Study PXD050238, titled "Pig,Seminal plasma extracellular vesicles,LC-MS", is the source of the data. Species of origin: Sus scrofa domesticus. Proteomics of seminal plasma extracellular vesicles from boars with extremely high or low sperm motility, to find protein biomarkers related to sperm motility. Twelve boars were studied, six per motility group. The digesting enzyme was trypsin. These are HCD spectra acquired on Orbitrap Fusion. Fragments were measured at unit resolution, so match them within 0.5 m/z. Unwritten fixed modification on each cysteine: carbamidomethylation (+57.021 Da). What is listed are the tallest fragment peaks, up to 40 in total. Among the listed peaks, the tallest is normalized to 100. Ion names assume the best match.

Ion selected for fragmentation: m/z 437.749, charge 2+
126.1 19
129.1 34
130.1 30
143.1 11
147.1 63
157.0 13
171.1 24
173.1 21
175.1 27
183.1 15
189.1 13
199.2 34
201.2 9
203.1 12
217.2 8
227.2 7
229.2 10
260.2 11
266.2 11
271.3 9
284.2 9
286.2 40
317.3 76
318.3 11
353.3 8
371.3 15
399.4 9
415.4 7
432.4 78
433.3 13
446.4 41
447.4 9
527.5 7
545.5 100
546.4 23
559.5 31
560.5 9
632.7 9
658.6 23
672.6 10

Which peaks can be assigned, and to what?
- y1, 147.1
- a2, 189.1
- b2-H2O, 199.2
- b2, 217.2
- y2, 260.2
- y3, 317.3
- y4, 432.4
- y4 13C, 433.3
- y5-H2O, 527.5
- y5, 545.5
- y5 13C, 546.4
- y6, 658.6

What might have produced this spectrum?
ESILDGLK [90%]